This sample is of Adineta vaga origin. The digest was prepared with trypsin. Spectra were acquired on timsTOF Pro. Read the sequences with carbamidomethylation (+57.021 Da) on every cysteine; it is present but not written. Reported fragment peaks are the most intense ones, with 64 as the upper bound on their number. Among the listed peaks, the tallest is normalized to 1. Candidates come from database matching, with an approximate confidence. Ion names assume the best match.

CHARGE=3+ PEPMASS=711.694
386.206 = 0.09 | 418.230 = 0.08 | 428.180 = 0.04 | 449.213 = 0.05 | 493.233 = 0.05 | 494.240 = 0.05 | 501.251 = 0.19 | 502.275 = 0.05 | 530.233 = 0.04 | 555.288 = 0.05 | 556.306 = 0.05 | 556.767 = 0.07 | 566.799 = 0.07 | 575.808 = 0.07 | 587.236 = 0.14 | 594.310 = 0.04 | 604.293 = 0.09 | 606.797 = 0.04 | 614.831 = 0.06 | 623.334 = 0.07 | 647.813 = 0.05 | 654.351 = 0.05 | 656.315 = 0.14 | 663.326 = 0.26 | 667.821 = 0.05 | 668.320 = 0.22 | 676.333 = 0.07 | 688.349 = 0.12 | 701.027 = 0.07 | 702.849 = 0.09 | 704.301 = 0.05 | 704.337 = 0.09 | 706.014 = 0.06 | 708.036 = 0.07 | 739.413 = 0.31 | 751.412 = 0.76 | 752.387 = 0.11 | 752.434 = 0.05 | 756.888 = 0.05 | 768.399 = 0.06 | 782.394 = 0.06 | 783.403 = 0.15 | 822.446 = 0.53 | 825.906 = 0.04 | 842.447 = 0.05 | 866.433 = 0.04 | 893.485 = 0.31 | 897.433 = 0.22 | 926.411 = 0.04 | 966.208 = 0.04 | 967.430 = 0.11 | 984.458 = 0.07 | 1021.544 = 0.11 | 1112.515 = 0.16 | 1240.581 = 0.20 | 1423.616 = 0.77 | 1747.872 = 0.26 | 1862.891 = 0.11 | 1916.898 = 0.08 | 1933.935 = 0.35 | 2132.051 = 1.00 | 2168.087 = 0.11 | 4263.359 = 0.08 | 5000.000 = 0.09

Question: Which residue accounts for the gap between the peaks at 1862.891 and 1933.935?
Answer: A difference of 71.044 is observed; it matches alanine (A), residue mass 71.037.

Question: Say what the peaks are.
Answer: b4 = 386.206 | y4 = 418.230 | b9(2+) = 449.213 | y10-H2O(2+) = 502.275 | y5 = 555.288 | b11(2+) = 556.767 | y6 = 654.351 | b13(2+) = 656.315 | y13-NH3(2+) = 667.821 | y13(2+) = 676.333 | parent-NH3(3+) = 706.014 | y7 = 751.412 | y15(2+) = 768.399 | b8 = 782.394 | y8 = 822.446 | y16(2+) = 825.906 | y9 = 893.485 | b9 = 897.433 | y10 = 1021.544 | b11 = 1112.515 | b12 = 1240.581 | y17 = 1747.872 | y18 = 1862.891 | y19-NH3 = 1916.898 | y19 = 1933.935

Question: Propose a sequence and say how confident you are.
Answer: AKADPDALDNTQAAPVHEAAK, 99%

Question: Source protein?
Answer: Uncharacterized protein (EDS130_LOCUS8887, A0A814DS38, Adineta ricciae), residues 208 to 228 (not unique: other genes encoding it, 1).

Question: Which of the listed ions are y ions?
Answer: y4, y5, y6, y7, y8, y9, y10, y13, y15, y16, y17, y18 and y19.

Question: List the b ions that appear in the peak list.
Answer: b4, b8, b9, b11, b12 and b13.